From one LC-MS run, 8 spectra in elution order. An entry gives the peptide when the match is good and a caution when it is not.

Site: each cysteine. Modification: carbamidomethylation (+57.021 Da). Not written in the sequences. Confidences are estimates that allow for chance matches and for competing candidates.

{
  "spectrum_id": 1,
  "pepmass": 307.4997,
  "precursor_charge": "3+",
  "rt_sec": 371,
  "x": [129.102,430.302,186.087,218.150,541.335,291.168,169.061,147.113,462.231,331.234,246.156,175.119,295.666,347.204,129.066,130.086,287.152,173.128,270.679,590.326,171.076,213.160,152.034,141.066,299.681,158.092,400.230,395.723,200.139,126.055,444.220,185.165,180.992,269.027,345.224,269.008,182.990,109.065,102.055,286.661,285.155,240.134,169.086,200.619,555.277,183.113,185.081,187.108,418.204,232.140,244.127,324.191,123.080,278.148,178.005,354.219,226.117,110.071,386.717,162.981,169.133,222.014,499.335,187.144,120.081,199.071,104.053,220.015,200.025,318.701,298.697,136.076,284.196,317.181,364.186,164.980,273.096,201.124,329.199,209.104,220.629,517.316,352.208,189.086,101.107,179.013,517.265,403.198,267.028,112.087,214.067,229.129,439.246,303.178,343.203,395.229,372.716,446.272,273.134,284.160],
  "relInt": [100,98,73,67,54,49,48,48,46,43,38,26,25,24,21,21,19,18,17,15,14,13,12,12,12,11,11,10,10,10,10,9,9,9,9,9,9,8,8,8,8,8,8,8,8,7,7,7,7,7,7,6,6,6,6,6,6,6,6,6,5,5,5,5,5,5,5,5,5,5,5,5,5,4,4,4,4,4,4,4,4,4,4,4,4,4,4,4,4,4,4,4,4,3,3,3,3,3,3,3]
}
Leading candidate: ESIKDTAR selected as M+1, 99%
Mods: none | Explained intensity: 20% | Bonds covered: 7 of 7 | Protein match: Ornithine carbamoyltransferase (argF, A0ABZ1U5M3) | Protein positions: 89-96
Identified fragments: 175.119 is y1; 246.156 is y2; 347.204 is y3; 462.231 is y4; 590.326 is y5; 295.666 is y5^2; 352.208 is y6^2; 395.723 is y7^2; 158.092 is y1-17; 229.129 is y2-17; 444.220 is y4-18; 286.661 is y5-18^2; 343.203 is y6-18^2; 386.717 is y7-18^2; 199.071 is b2-18; 220.629 is b4-18^2; 555.277 is b5-18; 364.186 is b7-18^2; 102.055 is a1; 189.086 is a2; 101.107 is imm K; 112.087 is imm R-17

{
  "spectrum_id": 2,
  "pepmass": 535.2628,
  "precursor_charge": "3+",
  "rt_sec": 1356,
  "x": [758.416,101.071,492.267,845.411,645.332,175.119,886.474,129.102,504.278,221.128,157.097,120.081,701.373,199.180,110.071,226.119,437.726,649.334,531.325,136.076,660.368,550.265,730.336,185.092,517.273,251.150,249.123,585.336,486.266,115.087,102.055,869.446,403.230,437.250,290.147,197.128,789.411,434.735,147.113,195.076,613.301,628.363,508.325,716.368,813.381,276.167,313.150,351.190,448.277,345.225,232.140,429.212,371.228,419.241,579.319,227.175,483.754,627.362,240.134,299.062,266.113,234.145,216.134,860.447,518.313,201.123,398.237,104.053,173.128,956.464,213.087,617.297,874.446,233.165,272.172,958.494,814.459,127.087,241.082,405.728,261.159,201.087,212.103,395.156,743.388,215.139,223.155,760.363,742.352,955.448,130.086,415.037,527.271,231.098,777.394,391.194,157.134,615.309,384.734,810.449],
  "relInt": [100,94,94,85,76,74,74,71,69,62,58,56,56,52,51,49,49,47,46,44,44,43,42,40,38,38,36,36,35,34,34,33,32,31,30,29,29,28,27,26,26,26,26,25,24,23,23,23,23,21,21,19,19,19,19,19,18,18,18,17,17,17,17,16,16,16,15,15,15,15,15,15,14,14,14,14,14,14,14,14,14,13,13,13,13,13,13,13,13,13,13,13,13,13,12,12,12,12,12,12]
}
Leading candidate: SKNN(+0.98)GIDPQVM(+15.99)VER, 70%; or SKN(+0.98)NGIDPQVM(+15.99)VER, 20%
Identified fragments (best match): 175.119 is y1; 403.230 is y3; 550.265 is y4; 649.334 is y5; 777.394 is y6; 874.446 is y7; 437.726 is y7^2; 216.134 is b2; 615.309 is b6; 730.336 is b7; 955.448 is b9; 486.266 is y4-64; 585.336 is y5-64; 760.363 is y6-17; 810.449 is y7-64; 405.728 is y7-64^2; 429.212 is y7-17^2; 313.150 is b3-17; 101.071 is imm Q; 102.055 is imm E; 104.053 is imm M

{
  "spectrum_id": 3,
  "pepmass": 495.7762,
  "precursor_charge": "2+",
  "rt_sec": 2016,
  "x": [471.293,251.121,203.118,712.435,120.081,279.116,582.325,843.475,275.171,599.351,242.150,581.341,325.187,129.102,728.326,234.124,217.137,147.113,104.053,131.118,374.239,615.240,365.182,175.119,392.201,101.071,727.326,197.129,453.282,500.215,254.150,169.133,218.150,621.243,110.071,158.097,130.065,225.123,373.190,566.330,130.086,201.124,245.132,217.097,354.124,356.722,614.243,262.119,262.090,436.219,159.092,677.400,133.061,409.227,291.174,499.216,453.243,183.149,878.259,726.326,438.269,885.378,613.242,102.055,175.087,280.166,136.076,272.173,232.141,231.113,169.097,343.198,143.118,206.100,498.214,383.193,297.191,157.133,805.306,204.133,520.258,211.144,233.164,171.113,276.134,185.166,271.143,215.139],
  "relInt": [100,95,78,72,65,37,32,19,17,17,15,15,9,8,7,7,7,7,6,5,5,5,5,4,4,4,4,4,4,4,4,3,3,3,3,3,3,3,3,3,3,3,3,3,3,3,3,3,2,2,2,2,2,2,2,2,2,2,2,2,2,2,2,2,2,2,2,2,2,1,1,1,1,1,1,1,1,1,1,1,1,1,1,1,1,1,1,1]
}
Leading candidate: FMIQPVGAK, 99%
Mods: none | Explained intensity: 71% | Bonds covered: 8 of 8
Identified fragments: 147.113 is y1; 218.150 is y2; 275.171 is y3; 374.239 is y4; 471.293 is y5; 599.351 is y6; 712.435 is y7; 356.722 is y7^2; 843.475 is y8; 279.116 is b2; 392.201 is b3; 520.258 is b4; 129.102 is y1-18; 130.086 is y1-17; 201.124 is y2-17; 582.325 is y6-17; 251.121 is a2; 169.133 is internal-PV-28; 197.129 is internal-PV; 217.137 is internal-MI-28; 242.150 is internal-IQ; 245.132 is internal-MI; 254.150 is internal-PVG; 325.187 is internal-QPV; 373.190 is internal-MIQ; 438.269 is internal-IQPV; 101.071 is imm Q; 104.053 is imm M; 120.081 is imm F

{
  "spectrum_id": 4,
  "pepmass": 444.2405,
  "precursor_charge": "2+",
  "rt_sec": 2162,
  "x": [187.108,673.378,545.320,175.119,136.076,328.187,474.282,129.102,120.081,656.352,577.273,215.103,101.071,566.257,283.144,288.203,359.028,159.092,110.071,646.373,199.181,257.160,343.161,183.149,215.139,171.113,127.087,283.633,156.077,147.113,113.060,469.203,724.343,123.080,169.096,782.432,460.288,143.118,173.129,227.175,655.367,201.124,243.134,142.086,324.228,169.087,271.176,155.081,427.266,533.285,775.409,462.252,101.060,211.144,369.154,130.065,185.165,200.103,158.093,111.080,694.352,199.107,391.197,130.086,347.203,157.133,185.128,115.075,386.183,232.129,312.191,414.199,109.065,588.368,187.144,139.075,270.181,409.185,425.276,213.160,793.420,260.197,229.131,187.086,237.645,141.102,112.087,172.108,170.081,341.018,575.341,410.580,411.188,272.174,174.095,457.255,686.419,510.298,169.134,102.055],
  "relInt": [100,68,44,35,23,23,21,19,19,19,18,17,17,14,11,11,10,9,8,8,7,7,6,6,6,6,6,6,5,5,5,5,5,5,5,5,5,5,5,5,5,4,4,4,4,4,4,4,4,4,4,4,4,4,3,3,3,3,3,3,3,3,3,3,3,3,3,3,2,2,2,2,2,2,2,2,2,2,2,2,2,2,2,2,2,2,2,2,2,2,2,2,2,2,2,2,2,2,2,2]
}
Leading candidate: DVQAWIR, 98%
Mods: none | Explained intensity: 48% | Bonds covered: 5 of 6 | Protein match: Lysozyme C (LYZ, P00698) | Protein positions: 137-143
Identified fragments: 175.119 is y1; 288.203 is y2; 474.282 is y3; 545.320 is y4; 673.378 is y5; 215.103 is b2; 343.161 is b3; 414.199 is b4; 158.093 is y1-17; 271.176 is y2-17; 457.255 is y3-17; 656.352 is y5-17; 187.108 is a2; 172.108 is internal-QA-28; 200.103 is internal-QA; 386.183 is internal-QAW; 101.071 is imm Q; 112.087 is imm R-17; 159.092 is imm W

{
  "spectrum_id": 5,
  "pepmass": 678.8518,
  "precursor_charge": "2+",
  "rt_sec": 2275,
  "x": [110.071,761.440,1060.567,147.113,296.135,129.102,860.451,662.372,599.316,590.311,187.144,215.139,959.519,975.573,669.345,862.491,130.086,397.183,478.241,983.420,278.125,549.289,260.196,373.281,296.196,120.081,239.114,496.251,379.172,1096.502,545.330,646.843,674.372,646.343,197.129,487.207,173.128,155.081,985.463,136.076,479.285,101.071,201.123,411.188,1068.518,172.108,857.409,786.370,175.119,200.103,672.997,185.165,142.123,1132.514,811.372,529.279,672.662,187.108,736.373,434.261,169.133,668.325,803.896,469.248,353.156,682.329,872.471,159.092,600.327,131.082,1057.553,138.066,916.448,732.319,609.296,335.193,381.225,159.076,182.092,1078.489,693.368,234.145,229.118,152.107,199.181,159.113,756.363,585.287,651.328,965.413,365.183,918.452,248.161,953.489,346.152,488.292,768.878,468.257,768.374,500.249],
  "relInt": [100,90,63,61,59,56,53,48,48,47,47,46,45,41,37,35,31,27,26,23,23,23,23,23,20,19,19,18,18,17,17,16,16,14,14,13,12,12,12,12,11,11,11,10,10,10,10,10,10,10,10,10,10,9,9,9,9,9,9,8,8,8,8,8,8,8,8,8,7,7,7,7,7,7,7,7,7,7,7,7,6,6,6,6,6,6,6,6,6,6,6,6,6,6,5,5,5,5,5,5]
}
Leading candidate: SAHTVWEGDLLK selected as M+1, 99%
Mods: none | Explained intensity: 52% | Bonds covered: 9 of 11 | Protein match: Peroxiredoxin (C0Q91_03235, A0A2A2UIA9) | Protein positions: 6-17
Identified fragments: 147.113 is y1; 260.196 is y2; 373.281 is y3; 545.330 is y5; 674.372 is y6; 860.451 is y7; 959.519 is y8; 1060.567 is y9; 599.316 is y10^2; 159.076 is b2; 296.135 is b3; 397.183 is b4; 496.251 is b5; 682.329 is b6; 811.372 is b7; 983.420 is b9; 1096.502 is b10; 129.102 is y1-18; 130.086 is y1-17; 590.311 is y10-18^2; 278.125 is b3-18; 379.172 is b4-18; 478.241 is b5-18; 965.413 is b9-18; 1078.489 is b10-18; 131.082 is a2; 468.257 is a5; 669.345 is precursor-18^2; 173.128 is internal-TV-28; 201.123 is internal-TV; 229.118 is internal-DL; 239.114 is internal-HT; 110.071 is imm H; 159.092 is imm W

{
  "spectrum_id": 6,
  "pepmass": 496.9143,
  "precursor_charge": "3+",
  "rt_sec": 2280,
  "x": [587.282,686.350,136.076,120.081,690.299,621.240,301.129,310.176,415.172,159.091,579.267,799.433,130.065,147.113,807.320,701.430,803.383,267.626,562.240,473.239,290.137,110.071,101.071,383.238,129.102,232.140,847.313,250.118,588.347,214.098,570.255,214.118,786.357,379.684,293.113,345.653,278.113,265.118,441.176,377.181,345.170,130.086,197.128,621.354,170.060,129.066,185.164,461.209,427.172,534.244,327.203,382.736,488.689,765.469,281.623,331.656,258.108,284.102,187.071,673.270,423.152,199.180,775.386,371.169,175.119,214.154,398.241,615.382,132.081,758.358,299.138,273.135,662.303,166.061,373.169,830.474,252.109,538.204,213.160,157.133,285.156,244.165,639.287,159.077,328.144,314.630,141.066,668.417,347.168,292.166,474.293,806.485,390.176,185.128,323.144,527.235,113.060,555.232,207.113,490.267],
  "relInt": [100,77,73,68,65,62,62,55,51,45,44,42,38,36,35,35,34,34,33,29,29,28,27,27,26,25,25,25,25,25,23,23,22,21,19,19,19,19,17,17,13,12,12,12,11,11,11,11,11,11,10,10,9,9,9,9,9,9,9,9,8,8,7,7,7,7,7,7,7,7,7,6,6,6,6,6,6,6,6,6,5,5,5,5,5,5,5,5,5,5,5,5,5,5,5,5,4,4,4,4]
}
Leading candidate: YHNFQLVNYYK, 99%
Mods: none | Explained intensity: 57% | Bonds covered: 9 of 10
Identified fragments: 147.113 is y1; 310.176 is y2; 473.239 is y3; 587.282 is y4; 686.350 is y5; 799.433 is y6; 301.129 is b2; 415.172 is b3; 562.240 is b4; 281.623 is b4^2; 690.299 is b5; 345.653 is b5^2; 803.383 is b6; 129.102 is y1-18; 130.086 is y1-17; 292.166 is y2-18; 570.255 is y4-17; 673.270 is b5-17; 786.357 is b6-17; 273.135 is a2; 534.244 is a4; 662.303 is a5; 775.386 is a6; 185.164 is internal-LV-28; 213.160 is internal-LV; 214.118 is internal-VN; 250.118 is internal-NY-28; 252.109 is internal-HN; 278.113 is internal-NY; 327.203 is internal-LVN; 377.181 is internal-VNY; 390.176 is internal-NFQ; 441.176 is internal-NYY; 490.267 is internal-LVNY; 527.235 is internal-HNFQ; 101.071 is imm Q; 110.071 is imm H; 120.081 is imm F; 136.076 is imm Y

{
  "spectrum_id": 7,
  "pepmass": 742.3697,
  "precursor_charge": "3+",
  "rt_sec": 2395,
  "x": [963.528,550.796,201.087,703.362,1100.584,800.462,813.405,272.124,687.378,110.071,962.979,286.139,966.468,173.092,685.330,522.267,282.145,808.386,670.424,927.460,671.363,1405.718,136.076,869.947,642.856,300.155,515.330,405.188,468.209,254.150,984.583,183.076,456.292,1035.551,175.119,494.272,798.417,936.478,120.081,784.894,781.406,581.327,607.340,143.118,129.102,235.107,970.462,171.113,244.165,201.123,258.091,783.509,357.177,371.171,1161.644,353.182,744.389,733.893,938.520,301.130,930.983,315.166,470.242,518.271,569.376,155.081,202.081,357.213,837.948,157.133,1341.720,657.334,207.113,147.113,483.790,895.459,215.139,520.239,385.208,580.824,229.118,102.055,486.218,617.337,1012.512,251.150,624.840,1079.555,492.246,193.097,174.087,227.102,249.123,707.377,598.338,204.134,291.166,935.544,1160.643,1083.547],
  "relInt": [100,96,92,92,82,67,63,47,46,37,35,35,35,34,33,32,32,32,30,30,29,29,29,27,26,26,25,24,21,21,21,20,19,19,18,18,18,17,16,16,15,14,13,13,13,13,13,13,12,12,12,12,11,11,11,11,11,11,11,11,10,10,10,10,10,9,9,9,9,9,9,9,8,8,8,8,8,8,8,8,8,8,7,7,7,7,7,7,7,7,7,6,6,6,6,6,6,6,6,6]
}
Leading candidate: EAVADIGYPCIVKPVM(+15.99)SSSGK selected as M+1, 99%
Mods: oxidation on M16 | Explained intensity: 42% | Bonds covered: 13 of 20
Identified fragments: 147.113 is y1; 204.134 is y2; 291.166 is y3; 808.386 is y8; 936.478 is y9; 1035.551 is y10; 1405.718 is y13; 703.362 is y13^2; 784.894 is y14^2; 813.405 is y15^2; 869.947 is y16^2; 927.460 is y17^2; 962.979 is y18^2; 1012.512 is y19^2; 201.087 is b2; 300.155 is b3; 486.218 is b5; 129.102 is y1-18; 744.389 is y8-64; 1341.720 is y13-64; 671.363 is y13-64^2; 781.406 is y15-64^2; 837.948 is y16-64^2; 895.459 is y17-64^2; 930.983 is y18-64^2; 183.076 is b2-18; 282.145 is b3-18; 353.182 is b4-18; 468.209 is b5-18; 798.417 is b15-17^2; 102.055 is a1; 173.092 is a2; 286.139 is internal-VAD; 357.177 is internal-AVAD; 470.242 is internal-PCIV; 598.338 is internal-PCIVK; 136.076 is imm Y

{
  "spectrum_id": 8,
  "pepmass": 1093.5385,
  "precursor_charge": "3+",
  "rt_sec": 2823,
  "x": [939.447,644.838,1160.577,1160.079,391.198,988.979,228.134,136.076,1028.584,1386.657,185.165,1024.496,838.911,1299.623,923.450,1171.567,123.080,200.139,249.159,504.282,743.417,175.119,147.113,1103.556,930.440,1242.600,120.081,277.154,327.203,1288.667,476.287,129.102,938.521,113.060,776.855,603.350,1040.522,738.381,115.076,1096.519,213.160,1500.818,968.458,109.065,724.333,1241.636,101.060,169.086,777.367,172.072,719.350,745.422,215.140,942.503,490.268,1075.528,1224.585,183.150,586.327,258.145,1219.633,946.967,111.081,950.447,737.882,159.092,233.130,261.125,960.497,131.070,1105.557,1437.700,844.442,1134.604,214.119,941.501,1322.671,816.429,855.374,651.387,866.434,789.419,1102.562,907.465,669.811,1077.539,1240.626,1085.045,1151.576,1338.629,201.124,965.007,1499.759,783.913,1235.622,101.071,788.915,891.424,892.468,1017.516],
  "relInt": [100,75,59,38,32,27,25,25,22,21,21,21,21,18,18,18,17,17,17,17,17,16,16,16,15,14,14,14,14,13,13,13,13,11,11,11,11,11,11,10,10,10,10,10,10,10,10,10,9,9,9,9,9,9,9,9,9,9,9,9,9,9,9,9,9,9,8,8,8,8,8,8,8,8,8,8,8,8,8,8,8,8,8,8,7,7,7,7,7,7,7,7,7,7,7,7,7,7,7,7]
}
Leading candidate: EAEGSHIMLGAQNVDLNLSGAFTGETSAAM(+15.99)LK, 90%
Mods: oxidation on M30 | Explained intensity: 21% | Bonds covered: 17 of 31
Identified fragments: 147.113 is y1; 866.434 is y8; 923.450 is y9; 1024.496 is y10; 1171.567 is y11; 1242.600 is y12; 1299.623 is y13; 1386.657 is y14; 1499.759 is y15; 724.333 is b7; 855.374 is b8; 968.458 is b9; 1096.519 is b11; 1224.585 is b12; 1338.629 is b13; 669.811 is b13^2; 1437.700 is b14; 719.350 is b14^2; 776.855 is b15^2; 946.967 is b18^2; 129.102 is y1-18; 1322.671 is y14-64; 950.447 is b9-18; 101.071 is imm Q; 120.081 is imm F

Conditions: Digestion was done with trypsin. Acquired on Orbitrap Exploris 480 with HCD.